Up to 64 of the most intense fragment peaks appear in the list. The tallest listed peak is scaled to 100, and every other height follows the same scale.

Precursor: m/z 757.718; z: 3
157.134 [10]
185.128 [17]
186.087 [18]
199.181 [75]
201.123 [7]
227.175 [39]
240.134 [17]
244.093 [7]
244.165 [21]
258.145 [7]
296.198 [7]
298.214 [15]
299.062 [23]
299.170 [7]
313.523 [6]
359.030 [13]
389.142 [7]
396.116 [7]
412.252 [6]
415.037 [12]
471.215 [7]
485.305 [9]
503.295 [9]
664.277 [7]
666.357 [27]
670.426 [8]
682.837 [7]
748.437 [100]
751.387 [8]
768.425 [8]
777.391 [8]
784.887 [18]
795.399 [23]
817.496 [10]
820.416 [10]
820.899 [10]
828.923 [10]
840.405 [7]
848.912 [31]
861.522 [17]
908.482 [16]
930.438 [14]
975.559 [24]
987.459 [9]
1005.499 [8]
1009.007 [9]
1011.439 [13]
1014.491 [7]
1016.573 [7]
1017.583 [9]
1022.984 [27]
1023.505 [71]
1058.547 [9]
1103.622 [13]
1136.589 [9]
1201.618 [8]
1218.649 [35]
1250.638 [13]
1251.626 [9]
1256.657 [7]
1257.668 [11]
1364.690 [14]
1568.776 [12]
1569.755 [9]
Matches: {"IIANYGAGFNNIDIEYAREK": "99%"}
Modified residues: none; Theoretical neutral mass: 2270.1331 Da; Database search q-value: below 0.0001; Organism: Staphylococcus aureus; Residues the ladder does not order: G8-F9, A17-K20
Matched peaks: IA-28 internal (157.134), IA internal (185.128), AN internal (186.087), a2 (199.181), b2 (227.175), y2-18 (258.145), b3 (298.214), IAN internal (299.170), b4 (412.252), y4 (503.295), y5 (666.357), y11^2 (682.837), y6-18 (777.391), y13^2 (784.887), y6 (795.399), y14^2 (820.416), y15-17^2 (840.405), y15^2 (848.912), y7 (908.482), y16^2 (930.438), y17^2 (987.459), y8-18 (1005.499), y18-17^2 (1014.491), y18^2 (1022.984), y8 (1023.505), y9 (1136.589), y10 (1250.638), y11 (1364.690), y13 (1568.776)

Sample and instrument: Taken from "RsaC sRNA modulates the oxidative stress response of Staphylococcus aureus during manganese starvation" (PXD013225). Source organism: Staphylococcus aureus. Enzyme: trypsin.